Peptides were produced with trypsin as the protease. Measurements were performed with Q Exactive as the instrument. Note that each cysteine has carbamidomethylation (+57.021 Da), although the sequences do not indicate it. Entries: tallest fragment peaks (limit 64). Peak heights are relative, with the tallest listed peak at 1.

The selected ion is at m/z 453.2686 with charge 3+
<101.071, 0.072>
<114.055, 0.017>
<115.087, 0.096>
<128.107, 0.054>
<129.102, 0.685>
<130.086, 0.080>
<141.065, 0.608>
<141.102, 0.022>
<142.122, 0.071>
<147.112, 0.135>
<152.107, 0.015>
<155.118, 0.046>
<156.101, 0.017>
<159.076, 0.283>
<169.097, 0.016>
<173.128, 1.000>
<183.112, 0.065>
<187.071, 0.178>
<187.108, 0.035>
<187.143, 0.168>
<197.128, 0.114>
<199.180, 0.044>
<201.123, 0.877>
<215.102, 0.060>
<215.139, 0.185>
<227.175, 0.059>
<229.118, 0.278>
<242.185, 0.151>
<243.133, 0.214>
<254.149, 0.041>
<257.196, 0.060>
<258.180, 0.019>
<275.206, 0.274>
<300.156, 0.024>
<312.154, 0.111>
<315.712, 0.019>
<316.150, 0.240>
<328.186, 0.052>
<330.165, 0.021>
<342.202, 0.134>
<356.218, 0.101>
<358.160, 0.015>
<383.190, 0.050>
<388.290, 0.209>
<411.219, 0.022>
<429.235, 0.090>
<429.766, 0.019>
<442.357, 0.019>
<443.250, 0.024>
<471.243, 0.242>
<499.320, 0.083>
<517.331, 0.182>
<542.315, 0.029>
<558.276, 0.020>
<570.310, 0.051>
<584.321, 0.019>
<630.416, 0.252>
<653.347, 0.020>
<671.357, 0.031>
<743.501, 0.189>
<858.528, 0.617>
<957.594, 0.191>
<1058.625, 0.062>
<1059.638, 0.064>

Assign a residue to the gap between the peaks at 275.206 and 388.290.
A residue mass of 113.084, that of leucine or isoleucine (L/I), matches the observed gap of 113.084.

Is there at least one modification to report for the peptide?
No modification to report.

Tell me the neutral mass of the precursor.
1356.784 Da, calculated as (m/z − 1.00728) × 3.

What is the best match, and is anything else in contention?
{"ADITVDILEIKK": 0.99}

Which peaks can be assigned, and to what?
y1-H2O 129.102
y1-NH3 130.086
y1 147.112
a2 159.076
b2 187.071
y2-H2O 257.196
y2-NH3 258.180
y2 275.206
b3 300.156
int. DIT-H2O 312.154
y5++ 315.712
int. TVD 316.150
int. VDI 328.186
int. DIT 330.165
int. DIL 342.202
int. ILE 356.218
b4-H2O 383.190
y3 388.290
int. DITV 429.235
y7++ 429.766
int. DILE 471.243
y4-H2O 499.320
y4 517.331
y5 630.416
y6 743.501
y7 858.528
y8 957.594

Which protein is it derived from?
Electron transfer flavoprotein subunit alpha (HMPREF9195_00090, A0AA87NNY1, Treponema medium), residues 221 to 232.